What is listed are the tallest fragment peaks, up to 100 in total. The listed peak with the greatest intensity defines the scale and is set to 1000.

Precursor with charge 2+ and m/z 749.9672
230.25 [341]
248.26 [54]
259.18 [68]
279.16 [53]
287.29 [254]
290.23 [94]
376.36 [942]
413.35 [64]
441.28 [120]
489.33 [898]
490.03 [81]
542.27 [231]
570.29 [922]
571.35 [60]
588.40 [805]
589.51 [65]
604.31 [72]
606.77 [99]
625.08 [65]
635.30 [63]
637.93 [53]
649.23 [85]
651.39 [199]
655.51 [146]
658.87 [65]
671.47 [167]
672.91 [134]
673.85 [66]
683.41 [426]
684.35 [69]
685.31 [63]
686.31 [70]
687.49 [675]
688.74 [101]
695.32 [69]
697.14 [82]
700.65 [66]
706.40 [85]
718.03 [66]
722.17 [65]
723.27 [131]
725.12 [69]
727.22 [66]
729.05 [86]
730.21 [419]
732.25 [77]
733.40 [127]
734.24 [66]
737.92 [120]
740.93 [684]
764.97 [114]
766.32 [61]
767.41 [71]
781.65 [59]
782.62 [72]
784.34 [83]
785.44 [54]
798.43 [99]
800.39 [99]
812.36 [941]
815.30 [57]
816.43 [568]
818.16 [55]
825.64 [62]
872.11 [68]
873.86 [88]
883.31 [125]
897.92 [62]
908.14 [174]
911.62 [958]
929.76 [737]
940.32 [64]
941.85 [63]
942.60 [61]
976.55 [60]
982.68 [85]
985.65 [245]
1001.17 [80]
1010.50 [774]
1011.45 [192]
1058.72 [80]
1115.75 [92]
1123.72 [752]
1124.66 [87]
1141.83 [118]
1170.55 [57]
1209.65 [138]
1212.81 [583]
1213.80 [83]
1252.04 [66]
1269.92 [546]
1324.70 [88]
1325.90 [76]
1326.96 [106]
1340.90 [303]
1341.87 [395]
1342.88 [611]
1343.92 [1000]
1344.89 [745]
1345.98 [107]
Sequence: (tmt)-GPGEIEVVLK(tmt)
Assignment confidence: near certain
Molecular formula: C63[13C]8H121N13[15N]2O19 | Calculated mass: 1497.9172 Da | Order not shown by the fragments: none
What each peak is: 259.18 a1, 287.29 b1, 376.36 y1, 413.35 a3, 441.28 b3, 489.33 y2, 542.27 a4, 570.29 b4, 588.40 y3, 589.51 y3+i, 683.41 b5, 684.35 b5+i, 687.49 y4, 740.93 parent-H2O(2+), 812.36 b6, 816.43 y5, 911.62 b7, 929.76 y6, 1010.50 b8, 1011.45 b8+i, 1058.72 y7, 1115.75 y8, 1123.72 b9, 1124.66 b9+i, 1212.81 y9, 1213.80 y9+i

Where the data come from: The sample analysed here came from Paratrimastix pyriformis. Conditions of this sample: material: cells; tmt channels: differential centrifugation subcellular fractions (LOPIT). Digested with trypsin. These are CID spectra acquired on Orbitrap Fusion. MS2 resolution: low (0.5 m/z tolerance).